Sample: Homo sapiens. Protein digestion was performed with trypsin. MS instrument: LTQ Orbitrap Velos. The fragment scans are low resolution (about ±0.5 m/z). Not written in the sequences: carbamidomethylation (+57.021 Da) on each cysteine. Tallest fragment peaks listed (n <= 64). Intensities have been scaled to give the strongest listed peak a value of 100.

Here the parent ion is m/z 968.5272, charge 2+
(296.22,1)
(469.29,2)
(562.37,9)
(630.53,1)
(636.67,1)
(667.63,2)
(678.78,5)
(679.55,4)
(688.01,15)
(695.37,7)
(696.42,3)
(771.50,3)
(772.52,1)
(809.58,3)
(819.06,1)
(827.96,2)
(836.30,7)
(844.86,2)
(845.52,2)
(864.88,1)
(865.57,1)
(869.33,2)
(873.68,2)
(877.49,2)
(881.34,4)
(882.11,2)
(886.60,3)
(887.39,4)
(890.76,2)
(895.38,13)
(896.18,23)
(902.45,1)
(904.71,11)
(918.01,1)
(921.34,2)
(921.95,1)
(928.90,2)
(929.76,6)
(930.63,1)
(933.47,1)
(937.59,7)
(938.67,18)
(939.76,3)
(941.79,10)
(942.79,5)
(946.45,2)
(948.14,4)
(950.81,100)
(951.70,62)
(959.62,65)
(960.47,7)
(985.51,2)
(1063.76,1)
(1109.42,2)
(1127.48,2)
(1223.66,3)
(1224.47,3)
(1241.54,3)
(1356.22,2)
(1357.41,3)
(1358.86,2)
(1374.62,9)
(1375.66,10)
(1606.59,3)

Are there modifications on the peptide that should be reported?
No reportable modification.

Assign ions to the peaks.
y_5 at 562.37, y_10 at 1127.48, b_3 +RRR at 469.29, b_5 +PE at 695.37, b_6 +N at 809.58, b_11 at 1374.62, b_11++ at 688.01, b_15++ at 895.38, y_10-H2O at 1109.42, y_11-H2O at 1223.66, p-H2O++ at 959.62, b_5 M+1 at 696.42, y_11-H2O M+1 at 1224.47

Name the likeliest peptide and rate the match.
RRRPENPKPQDGKETK
Posterior probability: 99%
Other possibilities: none

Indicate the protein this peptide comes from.
Y-box-binding protein 1 (YBX1, P67809), residues 289 to 304.

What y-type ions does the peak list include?
y5 and y10.

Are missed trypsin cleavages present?
3 in total, after R1, R2 and K13.

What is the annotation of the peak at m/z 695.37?
The signal at m/z 695.37 is annotated b_5: the first 5 residues (RRRPE), charge 1+.